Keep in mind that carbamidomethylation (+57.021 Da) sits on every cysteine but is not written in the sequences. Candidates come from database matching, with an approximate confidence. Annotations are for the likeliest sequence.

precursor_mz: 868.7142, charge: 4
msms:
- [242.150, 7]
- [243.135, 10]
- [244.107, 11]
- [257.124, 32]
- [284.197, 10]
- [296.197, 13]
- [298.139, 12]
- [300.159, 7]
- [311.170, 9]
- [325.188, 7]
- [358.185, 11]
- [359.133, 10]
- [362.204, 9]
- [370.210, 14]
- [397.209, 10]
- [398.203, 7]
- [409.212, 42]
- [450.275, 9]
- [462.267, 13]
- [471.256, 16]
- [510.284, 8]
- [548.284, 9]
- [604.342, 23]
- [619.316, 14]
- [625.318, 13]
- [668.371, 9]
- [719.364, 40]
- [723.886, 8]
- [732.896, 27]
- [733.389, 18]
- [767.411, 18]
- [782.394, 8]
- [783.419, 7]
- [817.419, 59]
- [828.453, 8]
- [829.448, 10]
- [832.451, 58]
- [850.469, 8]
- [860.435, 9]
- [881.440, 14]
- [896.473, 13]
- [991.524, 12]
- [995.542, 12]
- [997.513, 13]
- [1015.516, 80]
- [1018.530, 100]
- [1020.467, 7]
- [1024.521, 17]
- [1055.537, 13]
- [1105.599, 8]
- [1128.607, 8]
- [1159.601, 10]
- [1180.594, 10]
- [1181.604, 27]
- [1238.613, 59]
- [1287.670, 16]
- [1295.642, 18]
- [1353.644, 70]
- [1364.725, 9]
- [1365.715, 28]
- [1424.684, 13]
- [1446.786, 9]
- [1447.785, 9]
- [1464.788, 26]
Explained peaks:
mz,ion
257.124,b3
298.139,PEA internal
370.210,b4
397.209,PEAV internal
409.212,y8++
450.275,PPAAL internal
471.256,b5
548.284,y5
619.316,y6
625.318,PEAVLD internal
723.886,y15-H2O++
732.896,y15++
767.411,b9-H2O
817.419,y8
896.473,y27+++
995.542,b21-H2O++
997.513,y10-H2O
1015.516,y10
1128.607,y11
1181.604,b13
1446.786,y15-H2O
1447.785,y15-H2O M+1
1464.788,y15
Interpretation: GAQLTGGSIPEAVLDANALTKPPAALPTPTASTNAR (0.90)
Theoretical neutral mass: 3470.8369 Da | Matched intensity: 40% | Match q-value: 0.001 | Protein's organism: Cupriavidus metallidurans | Order taken from the database: G1-Q3, G6-I9, P10-V13, L14-K21, P22-A25, P27-T28, P29-T30, S32-R36
Likely also present: VALSPYLYSIDQLPR, 2+, precursor 867.98. Ions: b3 284.197, y7 828.453, y8 991.524, y11 1364.725

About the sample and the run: organism=Cupriavidus metallidurans CH34. Sample details: medium: Tris-buffered mineral salt medium with sodium gluconate. Proteolysis: trypsin. MS/MS on Orbitrap Exploris 480, fragmentation by HCD.